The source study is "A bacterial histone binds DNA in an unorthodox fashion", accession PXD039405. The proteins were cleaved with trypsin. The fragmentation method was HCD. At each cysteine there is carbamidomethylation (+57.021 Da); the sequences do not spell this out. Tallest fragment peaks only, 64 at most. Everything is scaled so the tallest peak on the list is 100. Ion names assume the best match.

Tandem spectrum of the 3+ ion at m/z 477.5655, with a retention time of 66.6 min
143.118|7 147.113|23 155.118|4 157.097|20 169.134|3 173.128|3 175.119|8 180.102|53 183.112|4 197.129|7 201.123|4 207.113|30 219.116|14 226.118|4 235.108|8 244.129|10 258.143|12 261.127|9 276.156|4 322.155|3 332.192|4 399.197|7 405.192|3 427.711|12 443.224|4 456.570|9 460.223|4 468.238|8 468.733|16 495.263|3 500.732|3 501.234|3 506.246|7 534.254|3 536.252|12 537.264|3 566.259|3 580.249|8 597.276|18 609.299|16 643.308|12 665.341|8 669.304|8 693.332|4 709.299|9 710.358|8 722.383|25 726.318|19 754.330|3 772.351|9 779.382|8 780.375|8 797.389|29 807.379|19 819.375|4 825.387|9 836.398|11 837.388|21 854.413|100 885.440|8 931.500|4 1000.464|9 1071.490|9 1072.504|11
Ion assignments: [(147.113, "y1"), (276.156, "y2"), (405.192, "y3"), (506.246, "y4"), (643.308, "y5"), (322.155, "y5++"), (772.351, "y6"), (885.440, "y7"), (443.224, "y7++"), (1000.464, "y8"), (500.732, "y8++"), (1071.490, "y9"), (536.252, "y9++"), (261.127, "b2"), (258.143, "y2-H2O"), (754.330, "y6-H2O"), (197.129, "b2-CH4SO"), (501.234, "y8++ 13C")]
Rank 1: LM[Oxidation]VADLEHTEEK (99%)
Modified residues: oxidation on M2; Precursor mass error: -0.9 ppm; Intensity explained: 19%; Organism: Bdellovibrio bacteriovorus; Observed mass: 1429.675 Da; Order taken from the database: L1-M2